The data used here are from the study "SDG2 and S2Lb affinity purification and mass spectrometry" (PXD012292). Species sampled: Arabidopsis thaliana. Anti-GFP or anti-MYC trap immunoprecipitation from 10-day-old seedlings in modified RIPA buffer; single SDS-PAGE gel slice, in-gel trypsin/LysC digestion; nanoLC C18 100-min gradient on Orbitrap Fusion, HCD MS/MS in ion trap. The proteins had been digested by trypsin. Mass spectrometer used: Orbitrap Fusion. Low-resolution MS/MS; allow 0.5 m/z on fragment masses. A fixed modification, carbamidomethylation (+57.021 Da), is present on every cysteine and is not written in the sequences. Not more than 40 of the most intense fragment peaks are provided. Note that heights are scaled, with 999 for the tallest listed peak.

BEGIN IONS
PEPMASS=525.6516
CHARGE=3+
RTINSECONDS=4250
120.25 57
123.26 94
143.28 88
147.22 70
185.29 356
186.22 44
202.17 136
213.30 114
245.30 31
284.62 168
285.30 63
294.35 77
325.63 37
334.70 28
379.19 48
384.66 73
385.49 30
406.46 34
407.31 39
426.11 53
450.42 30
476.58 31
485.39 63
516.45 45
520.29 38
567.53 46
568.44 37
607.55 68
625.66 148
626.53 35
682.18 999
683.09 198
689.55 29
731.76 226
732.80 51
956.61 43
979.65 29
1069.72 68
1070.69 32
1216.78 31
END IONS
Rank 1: LVLNRPGFASILFK, 0.99
PTMs: none | Formula: C76H123N19O17 | Monoisotopic mass: 1573.9344 Da | Share of listed intensity explained: 56% | Bonds covered: 8 of 13 | Precursor neutral mass: 1573.933 Da
Matched peaks: imm(F) 120.25, y(1) 147.22, a(2) 185.29, b(2) 213.30, y(2) 294.35, y(3) 407.31, y(5) 607.55, y(11)++ 625.66, y(12)++ 682.18, y(13)++ 731.76, y(9) 979.65